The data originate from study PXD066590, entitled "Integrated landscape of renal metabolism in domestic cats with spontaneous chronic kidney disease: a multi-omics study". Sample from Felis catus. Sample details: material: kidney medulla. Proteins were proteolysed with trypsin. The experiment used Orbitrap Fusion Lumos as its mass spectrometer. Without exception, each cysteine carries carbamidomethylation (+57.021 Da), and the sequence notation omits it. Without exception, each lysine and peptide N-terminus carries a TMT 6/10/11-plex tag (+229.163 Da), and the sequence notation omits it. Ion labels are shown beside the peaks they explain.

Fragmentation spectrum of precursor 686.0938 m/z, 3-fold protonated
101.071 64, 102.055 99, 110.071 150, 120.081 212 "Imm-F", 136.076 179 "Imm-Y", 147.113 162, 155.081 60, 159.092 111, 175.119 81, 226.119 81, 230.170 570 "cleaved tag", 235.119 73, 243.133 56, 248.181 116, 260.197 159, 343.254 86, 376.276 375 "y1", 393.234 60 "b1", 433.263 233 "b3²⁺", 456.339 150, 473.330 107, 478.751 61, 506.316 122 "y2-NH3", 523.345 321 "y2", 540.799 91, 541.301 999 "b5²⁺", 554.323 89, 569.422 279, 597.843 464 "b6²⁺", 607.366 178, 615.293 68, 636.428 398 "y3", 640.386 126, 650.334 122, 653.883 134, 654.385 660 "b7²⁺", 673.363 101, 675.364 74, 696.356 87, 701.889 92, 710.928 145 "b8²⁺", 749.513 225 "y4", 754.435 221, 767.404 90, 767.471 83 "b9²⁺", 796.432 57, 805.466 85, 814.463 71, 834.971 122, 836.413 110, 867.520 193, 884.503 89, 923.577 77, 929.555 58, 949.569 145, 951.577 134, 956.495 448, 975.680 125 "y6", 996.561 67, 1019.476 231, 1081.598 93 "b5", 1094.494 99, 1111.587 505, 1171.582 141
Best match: YKDTDLLILFK
How sure: 0.99
Other candidates: none found
Mods: only the fixed ones; Precursor error: +0.4 ppm; Intensity explained: 47%; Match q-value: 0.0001; Observed mass: 2055.260 Da